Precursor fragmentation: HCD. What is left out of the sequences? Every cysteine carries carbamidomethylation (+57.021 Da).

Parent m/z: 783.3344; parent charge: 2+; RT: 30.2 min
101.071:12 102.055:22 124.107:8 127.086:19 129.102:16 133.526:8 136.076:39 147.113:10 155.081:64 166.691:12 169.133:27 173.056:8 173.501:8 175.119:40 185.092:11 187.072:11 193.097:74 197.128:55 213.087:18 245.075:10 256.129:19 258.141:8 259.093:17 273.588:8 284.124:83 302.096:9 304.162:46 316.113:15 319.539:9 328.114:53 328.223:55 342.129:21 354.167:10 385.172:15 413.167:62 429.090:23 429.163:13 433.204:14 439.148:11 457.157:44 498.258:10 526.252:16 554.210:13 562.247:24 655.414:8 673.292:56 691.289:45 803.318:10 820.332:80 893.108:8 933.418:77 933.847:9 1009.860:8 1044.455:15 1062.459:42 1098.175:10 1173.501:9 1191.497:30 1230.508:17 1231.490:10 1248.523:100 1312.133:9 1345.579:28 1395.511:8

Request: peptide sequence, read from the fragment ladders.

Since the precursor at m/z 783.3344 has charge 2+, its neutral mass is 1564.654 Da.

y ladder (C-terminus first), start = water + proton (19.018):
y1 175.119: +156.101 = R
y2 304.162: +129.043 = E
y3 433.204: +129.042 = E
y4 562.247: +129.043 = E
y5 691.289: +129.042 = E
y6 820.332: +129.043 = E
y7 933.418: +113.086 = L/I
y8 1062.459: +129.041 = E
y9 1191.497: +129.038 = E
y10 1248.523: +57.026 = G
y11 1345.579: +97.056 = P
Remainder from the last y ion to MH+: 220.08 = maybe G + Y; order not shown

From these steps alone: [220.08]PGEELEEEEER. I and L are not distinguished.

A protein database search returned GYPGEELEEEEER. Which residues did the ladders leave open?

220.08 = GY (calculated 220.085)
Whole peptide: calculated 1564.653 Da, measured 1564.654.

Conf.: almost certain, 99%
Matched peaks: 102.055: immonium E, 127.086: int(PG-CO), 136.076: immonium Y, 155.081: int(PG), 175.119: y1, 187.072: int(GE), 193.097: a2, 259.093: int(EE), 284.124: int(PGE), 304.162: y2, 316.113: int(GEE), 413.167: int(PGEE), 433.204: y3, 526.252: int(PGEEL), 562.247: y4, 673.292: y11++, 691.289: y5, 820.332: y6, 933.418: y7, 1044.455: y8-H2O, 1062.459: y8, 1173.501: y9-H2O, 1191.497: y9, 1230.508: y10-H2O, 1231.490: y10-NH3, 1248.523: y10, 1345.579: y11